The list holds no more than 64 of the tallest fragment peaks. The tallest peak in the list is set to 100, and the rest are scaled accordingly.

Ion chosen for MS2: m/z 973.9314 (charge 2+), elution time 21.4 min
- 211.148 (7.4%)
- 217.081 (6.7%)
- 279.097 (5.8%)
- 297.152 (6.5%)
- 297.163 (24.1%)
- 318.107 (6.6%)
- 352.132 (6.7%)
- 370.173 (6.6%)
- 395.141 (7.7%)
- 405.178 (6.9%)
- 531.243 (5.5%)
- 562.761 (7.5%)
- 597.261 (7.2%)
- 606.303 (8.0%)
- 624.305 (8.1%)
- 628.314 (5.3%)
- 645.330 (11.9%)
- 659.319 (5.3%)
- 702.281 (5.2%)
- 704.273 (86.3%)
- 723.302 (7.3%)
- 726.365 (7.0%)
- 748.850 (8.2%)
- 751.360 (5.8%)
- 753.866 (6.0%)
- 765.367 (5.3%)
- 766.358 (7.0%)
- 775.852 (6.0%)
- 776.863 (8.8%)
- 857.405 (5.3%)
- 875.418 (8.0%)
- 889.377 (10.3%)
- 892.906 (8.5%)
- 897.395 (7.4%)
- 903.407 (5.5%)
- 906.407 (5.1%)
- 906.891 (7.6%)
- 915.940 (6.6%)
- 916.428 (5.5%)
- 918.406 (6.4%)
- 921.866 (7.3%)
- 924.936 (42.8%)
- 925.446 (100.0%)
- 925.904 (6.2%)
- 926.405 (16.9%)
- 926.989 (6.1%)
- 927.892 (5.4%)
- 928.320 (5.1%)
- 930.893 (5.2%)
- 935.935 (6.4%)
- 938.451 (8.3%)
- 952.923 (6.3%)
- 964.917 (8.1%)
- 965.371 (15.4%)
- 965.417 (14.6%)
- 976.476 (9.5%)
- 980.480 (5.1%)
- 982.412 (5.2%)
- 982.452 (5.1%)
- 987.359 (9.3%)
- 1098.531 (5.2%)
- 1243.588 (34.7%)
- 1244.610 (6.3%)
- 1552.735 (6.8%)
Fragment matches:
b6: 704.27
precursor-H3PO4 2+: 924.94
y13: 1243.59
b3-H3PO4: 297.16
precursor-NH3 2+: 965.42
y16 2+: 776.86
precursor-H2O 2+: 964.92
b6-H3PO4: 606.30
y9: 875.42
b3: 395.14
y9-H2O: 857.41
Peptide: RAS(ph)PPDPSPSPSAASASER, probability 60%
Observed mass: 1945.848 Da

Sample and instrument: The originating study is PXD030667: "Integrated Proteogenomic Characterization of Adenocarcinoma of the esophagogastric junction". Organism(s): Homo sapiens. Proteins were digested with trypsin. Instrument | autoflex.